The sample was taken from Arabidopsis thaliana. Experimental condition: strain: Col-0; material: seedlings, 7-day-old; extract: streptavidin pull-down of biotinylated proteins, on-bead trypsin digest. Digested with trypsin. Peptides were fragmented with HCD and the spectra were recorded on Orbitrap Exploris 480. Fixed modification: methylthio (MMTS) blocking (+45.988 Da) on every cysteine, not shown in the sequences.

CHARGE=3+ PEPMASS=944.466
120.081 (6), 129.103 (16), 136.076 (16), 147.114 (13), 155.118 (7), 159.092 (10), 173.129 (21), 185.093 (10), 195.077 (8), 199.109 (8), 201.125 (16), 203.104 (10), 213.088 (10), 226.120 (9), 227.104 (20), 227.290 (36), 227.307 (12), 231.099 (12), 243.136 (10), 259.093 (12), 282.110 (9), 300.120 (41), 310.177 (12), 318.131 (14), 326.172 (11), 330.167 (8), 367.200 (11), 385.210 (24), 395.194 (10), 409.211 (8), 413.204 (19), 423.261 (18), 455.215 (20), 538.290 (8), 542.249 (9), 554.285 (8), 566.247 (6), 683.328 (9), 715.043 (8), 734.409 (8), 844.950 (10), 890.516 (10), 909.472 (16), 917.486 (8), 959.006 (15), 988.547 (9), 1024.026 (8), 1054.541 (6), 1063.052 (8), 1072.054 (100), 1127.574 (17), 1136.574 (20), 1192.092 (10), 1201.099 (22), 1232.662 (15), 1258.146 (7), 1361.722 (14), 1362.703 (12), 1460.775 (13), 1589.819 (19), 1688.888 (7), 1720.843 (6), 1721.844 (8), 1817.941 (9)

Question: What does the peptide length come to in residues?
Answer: Residues: 24.

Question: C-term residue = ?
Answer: K = lysine.

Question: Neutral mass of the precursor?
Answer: First m/z − 1.00728, then × 3: 2830.376 Da.

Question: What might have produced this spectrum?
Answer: ETSIEEPEVEVEVENVERPVDLYK
Probability: 0.99
Other candidates: -

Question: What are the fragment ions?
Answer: 129.103 [y_1-H2O] | 136.076 [imm. Y] | 147.114 [y_1] | 173.129 [int SI-CO] | 199.109 [int EP-CO] | 201.125 [int SI] | 203.104 [a_2] | 213.088 [b_2-H2O] | 227.104 [int EP] | 231.099 [b_2] | 243.136 [int IE] | 259.093 [int EE] | 300.120 [b_3-H2O] | 310.177 [y_2] | 318.131 [b_3] | 326.172 [int PEV] | 330.167 [int SIE] | 413.204 [b_4-H2O] | 423.261 [y_3] | 455.215 [int EPEV] | 538.290 [y_4] | 542.249 [b_5-H2O] | 554.285 [int PEVEV] | 683.328 [int PEVEVE] | 734.409 [y_6] | 844.950 [y_14++] | 890.516 [y_7] | 909.472 [y_15++] | 959.006 [y_16++] | 1063.052 [y_18-H2O++] | 1072.054 [y_18++] | 1127.574 [y_19-H2O++] | 1136.574 [y_19++] | 1192.092 [y_20-H2O++] | 1201.099 [y_20++] | 1232.662 [y_10] | 1361.722 [y_11] | 1460.775 [y_12] | 1589.819 [y_13] | 1688.888 [y_14] | 1817.941 [y_15]

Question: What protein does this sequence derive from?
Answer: G patch domain-containing protein TGH (TGH, Q8GXN9), residues 698 to 721; it is shared, with other genes numbering 4.

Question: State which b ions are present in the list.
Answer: b2 and b3.

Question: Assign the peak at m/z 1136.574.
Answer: m/z 1136.574 is assigned as y_19++, that is, the last 19 residues (EPEVEVEVENVERPVDLYK), charge 2+.

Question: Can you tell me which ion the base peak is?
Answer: m/z 1072.054 = y_18++; the last 18 residues (PEVEVEVENVERPVDLYK), charge 2+.